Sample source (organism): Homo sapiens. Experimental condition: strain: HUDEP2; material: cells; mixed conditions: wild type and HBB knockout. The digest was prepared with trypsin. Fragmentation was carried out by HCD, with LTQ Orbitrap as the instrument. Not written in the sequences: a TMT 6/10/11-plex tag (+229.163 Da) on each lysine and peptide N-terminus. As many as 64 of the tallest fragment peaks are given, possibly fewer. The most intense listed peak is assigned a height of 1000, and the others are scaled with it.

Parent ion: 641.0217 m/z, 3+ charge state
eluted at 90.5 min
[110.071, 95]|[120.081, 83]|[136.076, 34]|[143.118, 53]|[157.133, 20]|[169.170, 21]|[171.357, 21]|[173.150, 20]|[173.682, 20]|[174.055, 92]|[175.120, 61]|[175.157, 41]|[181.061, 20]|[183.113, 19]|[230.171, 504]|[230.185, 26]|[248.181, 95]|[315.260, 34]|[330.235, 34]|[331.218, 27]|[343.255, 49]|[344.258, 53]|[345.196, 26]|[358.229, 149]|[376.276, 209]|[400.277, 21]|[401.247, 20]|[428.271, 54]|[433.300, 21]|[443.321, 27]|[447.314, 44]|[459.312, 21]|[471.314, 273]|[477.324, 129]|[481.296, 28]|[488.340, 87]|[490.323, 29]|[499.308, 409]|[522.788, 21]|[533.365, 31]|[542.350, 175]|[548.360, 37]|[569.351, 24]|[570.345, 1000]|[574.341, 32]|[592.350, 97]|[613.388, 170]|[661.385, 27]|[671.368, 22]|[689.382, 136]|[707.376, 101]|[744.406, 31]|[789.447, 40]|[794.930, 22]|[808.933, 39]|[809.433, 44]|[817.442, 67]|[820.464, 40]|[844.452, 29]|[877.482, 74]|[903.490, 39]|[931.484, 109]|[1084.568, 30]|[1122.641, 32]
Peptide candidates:
#1 QIW(diox)QNLGLDDTK (90%)
Modified residues: dioxidation on W3 | Formula: C79[13C]8H139N19[15N]2O27 | Matched intensity: 40% | Bonds covered: 11 of 11 | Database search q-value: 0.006 | Species: Homo sapiens | Precursor neutral mass: 1920.043 Da | Order not fixed by the main ion series: none
Fragment assignments:
m/z 230.171: cleaved tag
m/z 330.235: a1
m/z 358.229: b1
m/z 376.276: y1
m/z 443.321: a2
m/z 459.312: y2-18
m/z 471.314: b2
m/z 477.324: y2
m/z 574.341: y3-18
m/z 592.350: y3
m/z 661.385: a3
m/z 671.368: b3-18
m/z 689.382: b3
m/z 707.376: y4
m/z 789.447: a4
m/z 817.442: b4
m/z 820.464: y5
m/z 877.482: y6
m/z 903.490: a5
m/z 931.484: b5
m/z 1084.568: b7-17